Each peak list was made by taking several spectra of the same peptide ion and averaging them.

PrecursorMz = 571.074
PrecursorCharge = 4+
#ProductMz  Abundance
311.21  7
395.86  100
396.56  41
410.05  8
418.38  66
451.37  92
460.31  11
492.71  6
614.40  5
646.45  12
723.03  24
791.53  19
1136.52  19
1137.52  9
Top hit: (itraq8)-IVEC(cam)AC(cam)VIELPELK(itraq8)
How sure: 0.90
Also possible: n/a
Residues whose order the peaks leave open: V2-E3, C4-V7, I8-L10, P11-L13
Assignments:
- 451.37: y1
- 395.86: y4++
- 418.38: b1
- 646.45: b3
- 1136.52: b7
- 1137.52: b7 isotope

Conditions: This one is from Arabidopsis thaliana. Precursors were fragmented using CID. The fragment scans are low resolution (about ±0.5 m/z).